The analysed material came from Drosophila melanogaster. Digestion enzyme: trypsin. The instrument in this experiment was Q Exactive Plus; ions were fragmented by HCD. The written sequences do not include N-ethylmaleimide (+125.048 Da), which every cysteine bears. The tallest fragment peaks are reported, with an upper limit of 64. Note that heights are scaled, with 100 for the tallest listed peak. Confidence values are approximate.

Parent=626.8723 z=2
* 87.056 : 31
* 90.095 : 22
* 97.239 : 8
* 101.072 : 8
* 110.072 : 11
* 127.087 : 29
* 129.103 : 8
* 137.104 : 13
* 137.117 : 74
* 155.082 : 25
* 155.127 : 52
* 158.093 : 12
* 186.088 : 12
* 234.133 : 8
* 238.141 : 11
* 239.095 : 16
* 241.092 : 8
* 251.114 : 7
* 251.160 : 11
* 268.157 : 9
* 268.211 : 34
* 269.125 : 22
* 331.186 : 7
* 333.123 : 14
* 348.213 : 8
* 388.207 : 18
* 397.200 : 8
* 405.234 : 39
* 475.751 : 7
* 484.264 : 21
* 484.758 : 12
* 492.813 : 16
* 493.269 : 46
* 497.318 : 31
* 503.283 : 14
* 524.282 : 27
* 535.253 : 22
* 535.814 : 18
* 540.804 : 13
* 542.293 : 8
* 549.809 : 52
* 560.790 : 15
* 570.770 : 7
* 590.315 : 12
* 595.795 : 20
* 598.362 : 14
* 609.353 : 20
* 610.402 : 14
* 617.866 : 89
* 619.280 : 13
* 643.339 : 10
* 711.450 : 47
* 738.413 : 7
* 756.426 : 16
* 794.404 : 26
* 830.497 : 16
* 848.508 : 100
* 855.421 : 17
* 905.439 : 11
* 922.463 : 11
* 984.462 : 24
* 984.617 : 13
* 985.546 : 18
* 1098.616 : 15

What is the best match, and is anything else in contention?
GPNK(+8)HTITQIK(+8) - 99%

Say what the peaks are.
848.508 [y7]; 617.866 [parent-H2O 2+]; 137.117 [y1-H2O]; 155.127 [y1]; 549.809 [b10 2+]; 711.450 [y6]; 493.269 [b9 2+]; 405.234 [b4]; 268.211 [y2]; 87.056 [imm. N]; 497.318 [y4]; 127.087 [a2]; 524.282 [b5-H2O]; 155.082 [b2]; 269.125 [b3]; 484.264 [b9-H2O 2+]; 388.207 [b4-NH3]; 756.426 [b7]; 492.813 [y8 2+]; 830.497 [y7-H2O]; 1098.616 [b10]; 598.362 [y10 2+]; 610.402 [y5]; 984.617 [y8]; 540.804 [b10-H2O 2+]; 484.758 [b9-NH3 2+]; 110.072 [imm. H]; 251.160 [internal NK(+8)]; 643.339 [b6]; 542.293 [b5]; 101.072 [imm. Q]; 348.213 [internal PNK(+8)]; 251.114 [b3-H2O]; 738.413 [b7-H2O]

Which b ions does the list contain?
b2, b3, b4, b5, b6, b7, b9 and b10.

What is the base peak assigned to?
Peak at m/z 848.508, assigned y7: the last 7 residues (HTITQIK), charge 1+.

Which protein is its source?
Chaperonin containing TCP1 subunit 6 (CCT6, Q9VXQ5), residues 380 to 390.

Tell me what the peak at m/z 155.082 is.
Peak at m/z 155.082, assigned b2: the first 2 residues (GP), charge 1+.